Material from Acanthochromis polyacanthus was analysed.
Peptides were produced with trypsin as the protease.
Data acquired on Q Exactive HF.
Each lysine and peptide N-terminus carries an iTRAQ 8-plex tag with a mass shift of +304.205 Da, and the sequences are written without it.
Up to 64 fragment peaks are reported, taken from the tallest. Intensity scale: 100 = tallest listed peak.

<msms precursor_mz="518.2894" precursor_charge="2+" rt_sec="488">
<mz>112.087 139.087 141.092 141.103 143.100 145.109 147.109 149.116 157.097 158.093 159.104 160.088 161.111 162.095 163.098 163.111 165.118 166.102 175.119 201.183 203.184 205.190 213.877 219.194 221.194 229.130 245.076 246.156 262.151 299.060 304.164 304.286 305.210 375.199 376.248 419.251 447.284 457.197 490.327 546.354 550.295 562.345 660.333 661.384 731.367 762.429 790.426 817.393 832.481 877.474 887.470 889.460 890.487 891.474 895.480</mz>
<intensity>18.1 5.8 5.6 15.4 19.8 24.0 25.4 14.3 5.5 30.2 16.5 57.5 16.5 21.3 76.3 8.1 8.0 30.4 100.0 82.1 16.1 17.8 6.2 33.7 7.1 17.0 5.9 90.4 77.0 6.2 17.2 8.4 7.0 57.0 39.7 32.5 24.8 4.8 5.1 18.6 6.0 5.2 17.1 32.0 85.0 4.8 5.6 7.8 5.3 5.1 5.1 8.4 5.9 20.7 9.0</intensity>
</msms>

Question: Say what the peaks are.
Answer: y1 175.119, y2 246.156, y3 375.199, b1 376.248, b4 661.384, y1-NH3 158.093, b2 447.284, b3 546.354, immonium R-NH3 112.087, y6 660.333, y2-NH3 229.130, tag ion 305.210, b5 790.426, a5 762.429

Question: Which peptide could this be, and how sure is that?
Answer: AAVDEAR
Estimated probability: 0.99
Competing matches: none found

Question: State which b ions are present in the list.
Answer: b1, b2, b3, b4 and b5.

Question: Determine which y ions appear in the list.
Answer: y1, y2, y3 and y6.

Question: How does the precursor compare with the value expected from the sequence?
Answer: m/z calculated: 518.2904. Resulting error: -2.0 ppm.